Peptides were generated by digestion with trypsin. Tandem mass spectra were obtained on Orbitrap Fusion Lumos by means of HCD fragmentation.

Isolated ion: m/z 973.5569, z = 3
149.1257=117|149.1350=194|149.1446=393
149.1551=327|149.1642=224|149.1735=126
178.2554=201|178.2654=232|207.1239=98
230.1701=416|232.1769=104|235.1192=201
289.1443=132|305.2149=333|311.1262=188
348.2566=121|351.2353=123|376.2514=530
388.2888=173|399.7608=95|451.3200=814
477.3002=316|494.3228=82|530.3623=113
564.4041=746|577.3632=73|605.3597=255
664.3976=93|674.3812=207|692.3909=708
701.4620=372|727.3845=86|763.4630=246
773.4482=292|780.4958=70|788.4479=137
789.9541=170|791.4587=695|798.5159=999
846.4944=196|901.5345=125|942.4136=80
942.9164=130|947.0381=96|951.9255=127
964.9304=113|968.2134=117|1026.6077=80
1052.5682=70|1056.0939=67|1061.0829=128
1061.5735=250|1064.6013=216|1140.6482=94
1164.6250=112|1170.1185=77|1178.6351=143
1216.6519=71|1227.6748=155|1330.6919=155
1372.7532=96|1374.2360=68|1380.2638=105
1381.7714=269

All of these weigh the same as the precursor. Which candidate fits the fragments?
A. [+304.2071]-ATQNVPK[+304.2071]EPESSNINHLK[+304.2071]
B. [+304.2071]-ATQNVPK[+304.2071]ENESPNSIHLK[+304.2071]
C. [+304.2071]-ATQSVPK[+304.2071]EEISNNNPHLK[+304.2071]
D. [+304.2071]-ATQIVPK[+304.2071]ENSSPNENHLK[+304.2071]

C fits best. Matched b and y ions per candidate: 8 for A, 7 for B, 19 for C and 8 for D.

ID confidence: 99%
Peak labels: {"y1": 451.3200, "y2": 564.4041, "y3": 701.4620, "y3++": 351.2353, "y4": 798.5159, "y4++": 399.7608, "y6": 1026.6077, "y7": 1140.6482, "y8": 1227.6748, "y13++": 1064.6013, "b1": 376.2514, "b2": 477.3002, "b3": 605.3597, "b4": 692.3909, "b5": 791.4587, "b9++": 789.9541, "b10++": 846.4944, "b12++": 947.0381, "b14++": 1061.0829, "y13-NH3++": 1056.0939, "b4-H2O": 674.3812, "b5-H2O": 773.4482, "b14-NH3++": 1052.5682, "a1": 348.2566, "a3": 577.3632, "a4": 664.3976, "a5": 763.4630, "internal-PH-CO": 207.1239, "internal-PH": 235.1192, "internal-PK[+304.2071]": 530.3623, "internal-PK[+304.2071]EE": 788.4479, "internal-PK[+304.2071]EEI": 901.5345, "cleaved tag": 305.2149}